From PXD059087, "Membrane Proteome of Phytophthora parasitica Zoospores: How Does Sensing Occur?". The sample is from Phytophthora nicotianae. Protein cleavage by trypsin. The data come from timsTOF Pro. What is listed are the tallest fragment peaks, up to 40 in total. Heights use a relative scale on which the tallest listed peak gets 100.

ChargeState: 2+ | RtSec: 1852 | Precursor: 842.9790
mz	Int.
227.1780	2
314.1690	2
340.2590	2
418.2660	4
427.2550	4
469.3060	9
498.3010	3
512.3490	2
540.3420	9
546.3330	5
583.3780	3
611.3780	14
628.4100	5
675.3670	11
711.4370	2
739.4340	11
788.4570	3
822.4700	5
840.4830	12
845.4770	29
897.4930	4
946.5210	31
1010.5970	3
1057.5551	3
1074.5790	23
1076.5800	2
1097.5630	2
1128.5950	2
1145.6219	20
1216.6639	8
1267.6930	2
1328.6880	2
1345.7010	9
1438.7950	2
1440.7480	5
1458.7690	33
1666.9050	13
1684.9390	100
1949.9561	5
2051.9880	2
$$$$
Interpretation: LILEAAQTGIEQGITK
ID confidence: 50%
Could also be: LILEAAQTGIEQGLTK 50%
Mass alone cannot separate the I and L versions.
Measured neutral mass: 1683.943 Da
Peaks accounted for under the best match: 1458.77 y14 | 946.52 y9 | 845.48 y8 | 1074.58 y10 | 1145.62 y11 | 611.38 b6 | 840.48 b8 | 739.43 b7 | 675.37 y6 | 540.34 b5 | 1345.70 y13 | 469.31 b4 | 1216.66 y12 | 1440.75 y14-H2O | 546.33 y5 | 822.47 b8-H2O | 897.49 b9 | 427.26 int. ILEA | 418.27 y4 | 788.46 y7 | 1057.56 y10-NH3 | 1010.60 b10 | 711.44 a7 | 1267.69 b12 | 512.35 a5 | 340.26 b3 | 227.18 b2 | 1128.60 y11-NH3 | 1328.69 y13-NH3